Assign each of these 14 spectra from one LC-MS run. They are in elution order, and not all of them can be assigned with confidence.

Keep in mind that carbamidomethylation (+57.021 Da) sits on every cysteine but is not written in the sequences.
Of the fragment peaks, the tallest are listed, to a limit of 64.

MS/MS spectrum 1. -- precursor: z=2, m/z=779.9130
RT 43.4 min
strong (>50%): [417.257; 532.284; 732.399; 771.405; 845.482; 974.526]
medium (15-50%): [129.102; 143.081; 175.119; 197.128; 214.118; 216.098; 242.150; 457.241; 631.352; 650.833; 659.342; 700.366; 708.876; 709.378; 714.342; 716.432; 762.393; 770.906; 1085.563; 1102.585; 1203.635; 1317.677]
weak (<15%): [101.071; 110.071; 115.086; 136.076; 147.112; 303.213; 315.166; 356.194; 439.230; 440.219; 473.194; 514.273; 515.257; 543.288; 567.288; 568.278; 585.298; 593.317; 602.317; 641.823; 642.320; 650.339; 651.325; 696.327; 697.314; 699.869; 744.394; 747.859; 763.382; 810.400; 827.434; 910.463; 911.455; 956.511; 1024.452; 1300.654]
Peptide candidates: no peptide assigned

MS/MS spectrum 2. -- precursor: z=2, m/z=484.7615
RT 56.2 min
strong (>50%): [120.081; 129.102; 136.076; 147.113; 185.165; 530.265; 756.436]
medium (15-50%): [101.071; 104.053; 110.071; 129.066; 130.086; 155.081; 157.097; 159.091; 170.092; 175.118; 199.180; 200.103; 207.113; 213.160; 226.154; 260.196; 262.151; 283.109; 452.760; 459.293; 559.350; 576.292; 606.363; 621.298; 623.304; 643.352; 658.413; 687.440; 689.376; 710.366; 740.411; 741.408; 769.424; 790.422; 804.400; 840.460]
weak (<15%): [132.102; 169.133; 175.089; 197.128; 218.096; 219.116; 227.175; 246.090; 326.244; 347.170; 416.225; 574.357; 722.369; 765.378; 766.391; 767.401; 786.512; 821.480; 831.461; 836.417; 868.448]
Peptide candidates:
1. GAAYFAQLK 90%
Molecular formula: C46H69N11O12
Bonds covered: 6 of 8
Annotation:
101.07  a2
120.08  immonium F
129.07  b2
129.10  y1-H2O
130.09  y1-NH3
136.08  immonium Y
147.11  y1
200.10  b3
260.20  y2
347.17  internal-FAQ
459.29  y4
606.36  y5
769.42  y6
804.40  b8-H2O
840.46  y7
Likely interfering peptide: VLLINGSPR, 2+, precursor 484.80. Ions: y1 175.12, b2 213.16, b3 326.24, y4 416.23, y5 530.27, y6 643.35, y7 756.44

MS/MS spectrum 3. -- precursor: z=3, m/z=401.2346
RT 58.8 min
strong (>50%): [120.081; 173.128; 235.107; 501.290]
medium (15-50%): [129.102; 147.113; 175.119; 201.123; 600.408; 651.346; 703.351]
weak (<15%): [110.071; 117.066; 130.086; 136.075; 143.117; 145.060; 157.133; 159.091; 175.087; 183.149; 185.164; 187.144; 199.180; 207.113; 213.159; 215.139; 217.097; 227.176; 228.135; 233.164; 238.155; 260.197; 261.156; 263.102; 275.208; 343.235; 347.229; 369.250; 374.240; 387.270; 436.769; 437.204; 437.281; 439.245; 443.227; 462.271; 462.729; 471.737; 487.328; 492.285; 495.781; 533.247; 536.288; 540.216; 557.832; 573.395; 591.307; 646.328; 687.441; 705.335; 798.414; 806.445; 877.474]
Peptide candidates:
1. SLETIRDIVR 85%
Molecular formula: C51H92N16O17
Bonds covered: 5 of 9
Annotation:
173.13  a2
175.12  y1
201.12  b2
387.27  y3
436.77  y7++
492.29  y8-H2O++
501.29  y8++
557.83  y9++

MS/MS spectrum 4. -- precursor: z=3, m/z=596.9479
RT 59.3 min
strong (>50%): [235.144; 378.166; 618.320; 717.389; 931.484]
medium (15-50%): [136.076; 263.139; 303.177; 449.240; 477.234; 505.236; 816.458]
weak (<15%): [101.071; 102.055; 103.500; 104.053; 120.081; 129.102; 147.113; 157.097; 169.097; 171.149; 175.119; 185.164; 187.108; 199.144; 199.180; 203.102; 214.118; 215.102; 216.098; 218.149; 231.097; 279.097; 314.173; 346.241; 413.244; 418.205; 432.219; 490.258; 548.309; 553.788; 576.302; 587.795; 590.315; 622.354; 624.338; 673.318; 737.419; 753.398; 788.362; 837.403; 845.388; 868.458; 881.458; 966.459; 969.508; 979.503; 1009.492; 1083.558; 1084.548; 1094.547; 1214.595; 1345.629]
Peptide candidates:
1. VNTEMMNTMIYDKAK 90%
Molecular formula: C75H125N19O25S3
Bonds covered: 12 of 14
Annotation:
102.06  immonium E
104.05  immonium M
129.10  y1-H2O
136.08  immonium Y
147.11  y1
214.12  b2
218.15  y2
346.24  y3
624.34  y5
673.32  y11++
737.42  y6
788.36  y13++
845.39  y14++
868.46  y7
969.51  y8
1083.56  y9
1214.60  y10
1345.63  y11
Likely interfering peptide: VYDVVISDGAR, 2+, precursor 597.31. Ions: y1 175.12, b2 263.14, y3 303.18, b3 378.17, y4 418.21, b4 477.23, y5 505.24, b5 576.30, y6 618.32, y7 717.39, y8 816.46, y9 931.48, y10 1094.55

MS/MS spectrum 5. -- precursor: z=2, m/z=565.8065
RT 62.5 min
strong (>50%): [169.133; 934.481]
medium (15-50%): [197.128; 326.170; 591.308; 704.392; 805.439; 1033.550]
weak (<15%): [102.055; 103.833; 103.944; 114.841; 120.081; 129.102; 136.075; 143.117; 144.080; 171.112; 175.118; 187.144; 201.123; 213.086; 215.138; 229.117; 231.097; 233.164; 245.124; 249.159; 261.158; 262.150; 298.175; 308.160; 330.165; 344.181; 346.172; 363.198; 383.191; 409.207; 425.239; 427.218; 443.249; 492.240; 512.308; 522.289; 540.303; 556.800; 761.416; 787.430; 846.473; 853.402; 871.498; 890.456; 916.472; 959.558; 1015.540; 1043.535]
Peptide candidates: no peptide assigned

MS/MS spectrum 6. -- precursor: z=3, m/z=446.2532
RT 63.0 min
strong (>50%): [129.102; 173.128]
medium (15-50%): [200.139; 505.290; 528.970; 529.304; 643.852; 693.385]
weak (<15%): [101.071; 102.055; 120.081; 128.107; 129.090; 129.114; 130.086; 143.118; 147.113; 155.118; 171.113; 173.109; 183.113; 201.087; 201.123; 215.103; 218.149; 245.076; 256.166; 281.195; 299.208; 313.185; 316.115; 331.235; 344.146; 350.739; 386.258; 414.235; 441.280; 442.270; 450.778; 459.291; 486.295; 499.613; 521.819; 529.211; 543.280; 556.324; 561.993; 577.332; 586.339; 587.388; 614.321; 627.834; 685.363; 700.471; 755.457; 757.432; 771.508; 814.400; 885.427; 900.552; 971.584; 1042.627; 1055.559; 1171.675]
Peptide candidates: unassigned
A peptide near this m/z would explain some peaks: TVAKVDEAAEALKQIAK, 4+, precursor 447.01. Ions: y1 147.11, b2 201.12, y2 218.15, y3 331.24, y4 459.29, y5 587.39, y6 700.47, y7 771.51, y8 900.55, y9 971.58, y10 1042.63, y11 1171.68

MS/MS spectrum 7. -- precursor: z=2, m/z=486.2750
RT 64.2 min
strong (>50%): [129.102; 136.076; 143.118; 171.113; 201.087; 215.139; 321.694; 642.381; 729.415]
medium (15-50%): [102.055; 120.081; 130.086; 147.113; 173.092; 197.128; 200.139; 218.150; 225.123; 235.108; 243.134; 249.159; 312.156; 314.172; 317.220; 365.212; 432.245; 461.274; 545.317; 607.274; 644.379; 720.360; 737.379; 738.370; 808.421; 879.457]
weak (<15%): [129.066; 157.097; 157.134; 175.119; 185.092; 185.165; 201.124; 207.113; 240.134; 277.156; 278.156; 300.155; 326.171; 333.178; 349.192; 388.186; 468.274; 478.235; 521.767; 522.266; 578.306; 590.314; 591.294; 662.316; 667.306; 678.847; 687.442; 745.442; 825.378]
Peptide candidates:
1. ELSPLDGIK 75%
2. EISPLDGLK 10%
Leucine and isoleucine cannot be told apart here.
Annotation for the leading candidate:
102.06  a1
129.10  y1-H2O
130.09  y1-NH3
147.11  y1
215.14  a2
225.12  b2-H2O
243.13  b2
312.16  b3-H2O
317.22  y3
321.69  y6++
326.17  internal-PLD
365.21  y7++
432.25  y4
642.38  y6
729.42  y7
Likely interfering peptide: VAELYAAFEKDAK, 3+, precursor 485.59. Ions: b2 171.11, y2 218.15, b3 300.16, y3 333.18, y4 461.27, y5 590.31, y6 737.38, y7 808.42, y8 879.46

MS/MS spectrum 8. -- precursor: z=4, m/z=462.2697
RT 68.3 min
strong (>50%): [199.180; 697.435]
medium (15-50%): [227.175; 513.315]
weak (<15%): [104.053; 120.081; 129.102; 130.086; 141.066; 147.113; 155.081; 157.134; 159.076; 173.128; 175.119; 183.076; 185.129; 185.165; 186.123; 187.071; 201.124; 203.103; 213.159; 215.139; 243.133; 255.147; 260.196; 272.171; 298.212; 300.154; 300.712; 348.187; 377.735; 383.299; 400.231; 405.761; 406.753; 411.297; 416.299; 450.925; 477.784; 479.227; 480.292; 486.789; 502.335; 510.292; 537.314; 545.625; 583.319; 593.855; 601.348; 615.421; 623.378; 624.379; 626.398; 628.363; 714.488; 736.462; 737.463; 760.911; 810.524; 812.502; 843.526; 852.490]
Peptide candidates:
1. AIDDLNTFIEKGILRK 35%
Annotation:
120.08  immonium F
129.10  y1-H2O
130.09  y1-NH3
147.11  y1
157.13  a2
185.13  b2
300.15  b3
416.30  y3
714.49  y6
843.53  y7
Likely interfering peptide: IIAILQPR, 2+, precursor 462.31. Ions: y1 175.12, b2 227.18, y2 272.17, b3 298.21, y3 400.23, b4 411.30, y4 513.32, y5 626.40, y6 697.44

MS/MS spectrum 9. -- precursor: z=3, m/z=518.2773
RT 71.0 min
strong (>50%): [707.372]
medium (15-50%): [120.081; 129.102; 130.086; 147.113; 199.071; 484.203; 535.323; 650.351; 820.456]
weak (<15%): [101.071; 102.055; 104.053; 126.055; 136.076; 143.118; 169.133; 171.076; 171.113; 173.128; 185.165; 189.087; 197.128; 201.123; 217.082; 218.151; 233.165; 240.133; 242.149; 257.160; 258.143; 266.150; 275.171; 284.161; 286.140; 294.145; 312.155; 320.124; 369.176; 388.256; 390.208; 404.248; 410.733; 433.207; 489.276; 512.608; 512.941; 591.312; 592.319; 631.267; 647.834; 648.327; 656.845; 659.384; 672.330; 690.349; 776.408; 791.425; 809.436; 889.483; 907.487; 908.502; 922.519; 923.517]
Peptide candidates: unassigned
A peptide near this m/z would explain some peaks: ESLGDFLQK, 2+, precursor 518.77. Ions: y1 147.11, b2 217.08, y2 275.17, y3 388.26, y4 535.32, y5 650.35, y6 707.37, y7 820.46, y8 907.49

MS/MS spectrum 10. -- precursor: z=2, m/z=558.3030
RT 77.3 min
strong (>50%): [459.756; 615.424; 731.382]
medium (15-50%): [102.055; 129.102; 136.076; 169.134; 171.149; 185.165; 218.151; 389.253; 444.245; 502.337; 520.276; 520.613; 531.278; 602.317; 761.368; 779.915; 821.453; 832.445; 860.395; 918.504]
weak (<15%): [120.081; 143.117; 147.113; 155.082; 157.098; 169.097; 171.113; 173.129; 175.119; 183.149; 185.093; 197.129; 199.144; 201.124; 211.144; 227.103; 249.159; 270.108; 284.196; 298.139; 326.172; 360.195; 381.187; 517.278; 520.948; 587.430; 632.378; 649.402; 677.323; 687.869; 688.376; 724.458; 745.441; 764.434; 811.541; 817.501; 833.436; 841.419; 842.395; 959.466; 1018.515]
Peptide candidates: none found
A peptide near this m/z would explain some peaks: KFLLLPVEEASPEAK, 3+, precursor 557.65. Ions: y1 147.11, y2 218.15, b3 389.25, y4 444.25, b4 502.34, y5 531.28, y6 602.32, b5 615.42, b7 811.54, y8 860.40, y9 959.47

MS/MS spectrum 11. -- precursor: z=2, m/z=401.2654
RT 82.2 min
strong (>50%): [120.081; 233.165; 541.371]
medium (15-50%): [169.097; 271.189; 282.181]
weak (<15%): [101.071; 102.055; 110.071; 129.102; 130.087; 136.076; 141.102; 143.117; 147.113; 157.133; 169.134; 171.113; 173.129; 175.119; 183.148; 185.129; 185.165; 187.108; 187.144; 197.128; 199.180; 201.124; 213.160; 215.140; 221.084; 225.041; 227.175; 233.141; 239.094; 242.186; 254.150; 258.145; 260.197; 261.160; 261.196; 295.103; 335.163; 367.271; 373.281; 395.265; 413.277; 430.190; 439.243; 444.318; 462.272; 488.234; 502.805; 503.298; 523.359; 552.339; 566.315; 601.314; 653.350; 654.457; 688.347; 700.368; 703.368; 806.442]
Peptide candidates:
1. FLPAILK 95%
Molecular formula: C41H68N8O8
Bonds covered: 6 of 6
Annotation:
120.08  immonium F
129.10  y1-H2O
130.09  y1-NH3
141.10  internal-PA-CO
147.11  y1
157.13  internal-AI-CO
169.10  internal-PA
185.13  internal-AI
199.18  internal-IL-CO
227.18  internal-IL
233.17  a2
242.19  y2-H2O
260.20  y2
261.16  b2
271.19  y5++
282.18  internal-LPA
373.28  y3
395.27  internal-LPAI
444.32  y4
541.37  y5
654.46  y6

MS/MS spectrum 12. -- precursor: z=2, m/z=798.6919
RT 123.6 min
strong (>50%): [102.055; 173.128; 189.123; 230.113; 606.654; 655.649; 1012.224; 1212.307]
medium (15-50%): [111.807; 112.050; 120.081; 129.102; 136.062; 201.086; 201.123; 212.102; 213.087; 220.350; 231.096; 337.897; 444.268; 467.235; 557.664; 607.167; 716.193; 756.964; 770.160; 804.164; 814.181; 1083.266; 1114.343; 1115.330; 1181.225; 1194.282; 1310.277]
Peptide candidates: not identified

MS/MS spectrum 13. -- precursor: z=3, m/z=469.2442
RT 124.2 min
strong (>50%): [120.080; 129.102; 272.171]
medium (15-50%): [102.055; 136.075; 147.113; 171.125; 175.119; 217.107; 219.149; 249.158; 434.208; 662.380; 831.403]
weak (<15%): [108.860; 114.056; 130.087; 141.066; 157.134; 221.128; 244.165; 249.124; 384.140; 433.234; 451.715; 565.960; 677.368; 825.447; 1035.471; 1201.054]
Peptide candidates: not identified

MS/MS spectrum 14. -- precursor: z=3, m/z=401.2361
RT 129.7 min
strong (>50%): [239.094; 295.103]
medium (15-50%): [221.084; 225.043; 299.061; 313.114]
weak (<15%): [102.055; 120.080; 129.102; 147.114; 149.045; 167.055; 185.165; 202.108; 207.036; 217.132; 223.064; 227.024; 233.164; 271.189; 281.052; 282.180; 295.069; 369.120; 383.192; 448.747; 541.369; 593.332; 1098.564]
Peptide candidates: no confident match

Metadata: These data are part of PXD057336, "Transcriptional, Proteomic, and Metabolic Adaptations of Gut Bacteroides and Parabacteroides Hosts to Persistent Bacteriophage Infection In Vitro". The digestion used trypsin. Fragment spectra were generated by HCD and measured on Orbitrap Exploris 480.